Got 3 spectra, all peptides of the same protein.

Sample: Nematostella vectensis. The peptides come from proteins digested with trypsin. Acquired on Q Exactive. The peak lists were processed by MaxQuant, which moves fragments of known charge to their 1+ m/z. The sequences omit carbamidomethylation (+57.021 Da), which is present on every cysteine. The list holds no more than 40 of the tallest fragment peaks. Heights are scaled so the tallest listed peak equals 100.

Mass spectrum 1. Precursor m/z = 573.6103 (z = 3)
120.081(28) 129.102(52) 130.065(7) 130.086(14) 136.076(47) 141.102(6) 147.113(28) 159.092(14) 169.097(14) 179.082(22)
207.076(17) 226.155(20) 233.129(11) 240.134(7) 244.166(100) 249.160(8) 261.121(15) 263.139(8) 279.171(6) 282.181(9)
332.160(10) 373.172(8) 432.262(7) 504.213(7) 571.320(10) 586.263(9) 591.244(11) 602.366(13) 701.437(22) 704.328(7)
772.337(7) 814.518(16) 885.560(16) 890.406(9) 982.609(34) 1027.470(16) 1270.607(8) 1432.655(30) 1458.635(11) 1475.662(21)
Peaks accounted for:
ion	m/z
y_1	147.113
y_2	244.166
b_1	207.076
b_4	586.263
b_5	772.337
b_11	1475.662
y_1-18	129.102
y_1-17	130.086
y_2-18	226.155
b_11-17	1458.635
a_1	179.082
EKD internal	373.172
MEKD internal	504.213
Y immonium	136.076
W immonium	159.092
First choice: [+43.0058]-YLEHWLSMEKDPK, fairly high

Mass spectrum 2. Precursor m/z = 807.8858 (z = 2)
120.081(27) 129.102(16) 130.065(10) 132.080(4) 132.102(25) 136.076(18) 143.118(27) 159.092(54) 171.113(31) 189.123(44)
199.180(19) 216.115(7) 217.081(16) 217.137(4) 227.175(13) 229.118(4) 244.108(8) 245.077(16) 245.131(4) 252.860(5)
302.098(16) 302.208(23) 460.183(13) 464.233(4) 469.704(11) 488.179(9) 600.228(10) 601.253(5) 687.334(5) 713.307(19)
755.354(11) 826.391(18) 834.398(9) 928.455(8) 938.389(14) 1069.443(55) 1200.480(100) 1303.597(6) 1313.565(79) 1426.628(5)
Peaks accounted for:
ion	m/z
y_1	132.102
y_2	189.123
y_3	302.208
b_2	245.077
b_3	302.098
b_4	488.179
b_8^2+	469.704
b_9	1069.443
b_10	1200.480
b_11	1313.565
y_2-18	171.113
a_2	217.081
a_4	460.183
IL-28 internal	199.180
GW-28 internal	216.115
MI-28 internal	217.137
IL internal	227.175
GW internal	244.108
MI internal	245.131
W immonium	159.092
First choice: DEGWLAEHMMILGL, high

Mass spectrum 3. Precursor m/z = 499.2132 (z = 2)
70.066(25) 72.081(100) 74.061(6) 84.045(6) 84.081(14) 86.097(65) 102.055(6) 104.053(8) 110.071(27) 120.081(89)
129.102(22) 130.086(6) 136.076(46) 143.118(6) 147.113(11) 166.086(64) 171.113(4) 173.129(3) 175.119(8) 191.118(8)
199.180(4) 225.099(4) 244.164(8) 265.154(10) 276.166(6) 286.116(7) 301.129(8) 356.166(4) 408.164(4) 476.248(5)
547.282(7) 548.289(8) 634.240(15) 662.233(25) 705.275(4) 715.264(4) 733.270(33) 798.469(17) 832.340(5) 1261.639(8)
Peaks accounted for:
ion	m/z
y_1	166.086
y_2	265.154
b_2	225.099
b_5	662.233
b_6	733.270
b_7	832.340
b_6-18	715.264
b_7-17^2+	408.164
a_5	634.240
a_6	705.275
AV-28 internal	143.118
AV internal	171.113
V immonium	72.081
H immonium	110.071
F immonium	120.081
Y immonium	136.076
First choice: HSNCYAVF, fairly high

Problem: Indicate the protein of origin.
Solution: phosphoenolpyruvate carboxykinase (GTP) (NEMVEDRAFT_v1g166171, A7S417).

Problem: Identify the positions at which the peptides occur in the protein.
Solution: HSNCYAVF (68-75), DEGWLAEHMMILGL (253-266), YLEHWLSMEKDPK (493-505).

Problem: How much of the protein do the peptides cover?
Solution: 35 of 627 residues covered (6%).